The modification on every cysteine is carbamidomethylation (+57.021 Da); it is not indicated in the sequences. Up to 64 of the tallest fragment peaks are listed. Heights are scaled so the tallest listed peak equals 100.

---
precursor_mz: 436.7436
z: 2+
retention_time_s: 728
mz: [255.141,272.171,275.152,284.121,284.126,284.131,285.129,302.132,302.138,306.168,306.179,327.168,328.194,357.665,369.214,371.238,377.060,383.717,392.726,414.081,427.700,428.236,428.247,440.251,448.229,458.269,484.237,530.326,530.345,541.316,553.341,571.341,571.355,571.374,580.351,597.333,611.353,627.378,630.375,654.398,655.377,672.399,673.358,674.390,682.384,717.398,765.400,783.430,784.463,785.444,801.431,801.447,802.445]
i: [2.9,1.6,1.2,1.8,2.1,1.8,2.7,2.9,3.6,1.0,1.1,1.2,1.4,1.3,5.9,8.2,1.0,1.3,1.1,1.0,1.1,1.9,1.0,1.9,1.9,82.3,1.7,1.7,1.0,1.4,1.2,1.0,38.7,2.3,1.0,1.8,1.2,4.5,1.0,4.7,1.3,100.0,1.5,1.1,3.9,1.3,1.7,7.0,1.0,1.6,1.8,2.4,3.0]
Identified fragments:
y2 +PR	272.171
y3 +V	371.238
y4 +S	458.269
y5 +I	571.355
y6 +T	672.399
y7 +E	801.447
b3 +AET	302.132
y2-NH3	255.141
y5-H2O	553.341
y6-NH3	655.377
y6-NH3²⁺	328.194
y7-H2O	783.430
b3-H2O	284.126
b5-H2O	484.237
Best match: AETISVPR, confident
Chemical formula: C37H65N11O13 | Precursor error: -4.2 ppm | Bond coverage: 6 of 7 | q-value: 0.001 | Protein: TonB-dependent receptor (CC_0210, Q9ABL7) | Taxon: Caulobacter vibrioides | Termini: one end was not made by the enzyme

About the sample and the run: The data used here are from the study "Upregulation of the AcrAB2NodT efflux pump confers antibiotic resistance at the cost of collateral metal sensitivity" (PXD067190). The sample comes from Caulobacter vibrioides. Sample conditions: material: whole cells (total protein fraction). Digested with trypsin. Tandem mass spectra were obtained on timsTOF Pro.